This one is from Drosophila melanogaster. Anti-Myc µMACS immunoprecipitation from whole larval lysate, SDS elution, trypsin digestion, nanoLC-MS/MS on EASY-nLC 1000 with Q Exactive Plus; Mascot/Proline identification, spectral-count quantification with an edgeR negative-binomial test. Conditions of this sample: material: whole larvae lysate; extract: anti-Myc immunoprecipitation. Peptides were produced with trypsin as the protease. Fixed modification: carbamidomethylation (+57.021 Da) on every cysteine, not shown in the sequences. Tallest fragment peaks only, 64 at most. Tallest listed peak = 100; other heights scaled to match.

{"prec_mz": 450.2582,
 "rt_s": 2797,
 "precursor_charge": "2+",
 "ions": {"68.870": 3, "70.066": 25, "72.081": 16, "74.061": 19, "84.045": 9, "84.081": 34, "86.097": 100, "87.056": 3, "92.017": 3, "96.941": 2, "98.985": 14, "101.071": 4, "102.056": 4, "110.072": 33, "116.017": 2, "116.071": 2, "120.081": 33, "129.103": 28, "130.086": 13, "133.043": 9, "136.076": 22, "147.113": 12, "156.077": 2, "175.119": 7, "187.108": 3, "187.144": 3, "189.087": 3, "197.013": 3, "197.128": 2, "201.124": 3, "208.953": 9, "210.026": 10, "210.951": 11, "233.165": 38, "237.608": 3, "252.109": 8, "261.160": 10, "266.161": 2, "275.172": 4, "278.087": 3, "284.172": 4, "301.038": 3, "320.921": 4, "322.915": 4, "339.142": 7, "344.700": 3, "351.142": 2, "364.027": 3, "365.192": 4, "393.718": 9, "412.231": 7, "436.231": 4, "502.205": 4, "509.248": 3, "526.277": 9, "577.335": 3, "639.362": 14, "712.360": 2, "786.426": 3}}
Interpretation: LFINHAGK
Confidence: 99%
Matched intensity: 61%
Bond coverage: 6 of 7
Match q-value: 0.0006
Residues the ladder does not order: A6-G7
Ions assigned: 147.113 y(1) | 275.172 y(3) | 412.231 y(4) | 526.277 y(5) | 639.362 y(6) | 786.426 y(7) | 393.718 y(7)++ | 261.160 b(2) | 129.103 y(1)-H2O | 130.086 y(1)-NH3 | 187.108 y(2)-NH3 | 509.248 y(5)-NH3 | 233.165 a(2) | 252.109 internal-NH | 365.192 internal-INH | 436.231 internal-INHA | 84.081 imm. K-NH3 | 86.097 imm. L/I | 87.056 imm. N | 110.072 imm. H | 120.081 imm. F